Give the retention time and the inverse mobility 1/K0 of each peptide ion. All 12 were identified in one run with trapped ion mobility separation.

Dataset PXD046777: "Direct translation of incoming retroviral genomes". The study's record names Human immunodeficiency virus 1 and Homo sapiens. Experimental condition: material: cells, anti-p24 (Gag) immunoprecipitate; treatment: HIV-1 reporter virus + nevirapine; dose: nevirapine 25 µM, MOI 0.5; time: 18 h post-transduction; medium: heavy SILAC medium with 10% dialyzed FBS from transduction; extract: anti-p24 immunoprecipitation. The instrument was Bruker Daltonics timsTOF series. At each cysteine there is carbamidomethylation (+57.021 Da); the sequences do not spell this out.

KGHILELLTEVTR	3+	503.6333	25.7	0.799
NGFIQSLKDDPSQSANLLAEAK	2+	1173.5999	27.0	1.301
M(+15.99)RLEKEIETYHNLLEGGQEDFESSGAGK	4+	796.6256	23.9	0.933
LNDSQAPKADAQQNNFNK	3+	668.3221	6.6	0.832
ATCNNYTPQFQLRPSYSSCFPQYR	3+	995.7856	25.4	1.010
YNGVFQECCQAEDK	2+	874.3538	12.9	1.070
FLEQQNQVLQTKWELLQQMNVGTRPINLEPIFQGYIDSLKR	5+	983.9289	40.2	1.168
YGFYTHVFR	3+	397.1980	18.6	0.743
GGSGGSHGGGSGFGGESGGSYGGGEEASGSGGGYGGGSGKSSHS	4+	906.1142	6.7	1.078
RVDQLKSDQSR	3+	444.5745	3.7	0.765
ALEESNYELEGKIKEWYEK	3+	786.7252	23.9	1.027
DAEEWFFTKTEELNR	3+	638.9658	30.0	0.897